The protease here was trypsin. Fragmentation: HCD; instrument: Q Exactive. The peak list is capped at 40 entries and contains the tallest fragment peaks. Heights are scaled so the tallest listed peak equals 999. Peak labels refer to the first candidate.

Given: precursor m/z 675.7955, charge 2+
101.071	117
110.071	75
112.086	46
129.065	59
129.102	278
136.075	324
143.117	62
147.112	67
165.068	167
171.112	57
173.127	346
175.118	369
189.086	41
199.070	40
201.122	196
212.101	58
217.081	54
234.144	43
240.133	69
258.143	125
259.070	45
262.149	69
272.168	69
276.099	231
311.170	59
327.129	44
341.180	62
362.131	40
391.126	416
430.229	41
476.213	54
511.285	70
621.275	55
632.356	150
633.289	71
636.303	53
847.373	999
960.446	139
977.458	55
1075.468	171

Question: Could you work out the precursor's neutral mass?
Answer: That works out to 1349.576 Da: (m/z − 1.00728) × 2.

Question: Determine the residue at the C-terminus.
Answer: Arginine (R)

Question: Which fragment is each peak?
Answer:
101.071 → immonium Q
112.086 → immonium R-NH3
175.118 → y1
189.086 → int ES-CO
199.070 → int ES-H2O
212.101 → b2-CH4SO
217.081 → int ES
259.070 → b2-NH3
262.149 → y2
276.099 → b2
327.129 → b3-CH4SO
391.126 → b3
621.275 → y5
847.373 → y7

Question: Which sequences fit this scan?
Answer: M(ox)QDIPEETESR [near certain, 99%]

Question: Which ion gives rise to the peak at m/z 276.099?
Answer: The peak at m/z 276.099 is assigned to b2, which represents the first 2 residues (MQ), charge 1+.

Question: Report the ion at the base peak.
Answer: What appears at m/z 847.373 is y7, namely the last 7 residues (PEETESR), charge 1+.

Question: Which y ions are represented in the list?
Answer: y1, y2, y5 and y7.

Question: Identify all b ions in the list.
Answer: b2 and b3.